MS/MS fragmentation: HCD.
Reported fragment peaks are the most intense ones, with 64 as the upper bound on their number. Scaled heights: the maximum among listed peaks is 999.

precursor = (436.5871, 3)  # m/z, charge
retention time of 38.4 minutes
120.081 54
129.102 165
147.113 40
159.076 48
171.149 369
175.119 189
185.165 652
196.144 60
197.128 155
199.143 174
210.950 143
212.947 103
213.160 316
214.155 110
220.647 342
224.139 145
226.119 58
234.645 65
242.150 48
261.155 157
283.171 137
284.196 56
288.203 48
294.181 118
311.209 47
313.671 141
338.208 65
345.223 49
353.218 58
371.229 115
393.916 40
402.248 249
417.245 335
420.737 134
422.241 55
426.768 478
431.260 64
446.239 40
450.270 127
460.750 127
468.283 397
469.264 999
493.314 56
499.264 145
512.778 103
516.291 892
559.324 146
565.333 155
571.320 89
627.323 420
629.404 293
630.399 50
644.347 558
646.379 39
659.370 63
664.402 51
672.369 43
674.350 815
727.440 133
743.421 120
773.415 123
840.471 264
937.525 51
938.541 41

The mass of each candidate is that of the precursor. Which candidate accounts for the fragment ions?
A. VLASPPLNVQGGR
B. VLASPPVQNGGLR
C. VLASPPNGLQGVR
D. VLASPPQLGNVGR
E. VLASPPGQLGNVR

It is B, VLASPPVQNGGLR.

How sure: 0.99
Peak identities: 159.076 internal-AS; 175.119 y1; 185.165 a2; 197.128 internal-PV; 213.160 b2; 284.196 b3; 288.203 y2; 294.181 internal-PPV; 345.223 y3; 353.218 b4-H2O; 371.229 b4; 402.248 y4; 420.737 y8++; 422.241 internal-PPVQ; 450.270 b5-H2O; 460.750 y9-NH3++; 468.283 b5; 469.264 y9++; 499.264 y5-NH3; 512.778 y10++; 516.291 y5; 565.333 b6; 627.323 y6-NH3; 644.347 y6; 664.402 b7; 743.421 y7; 840.471 y8; 937.525 y9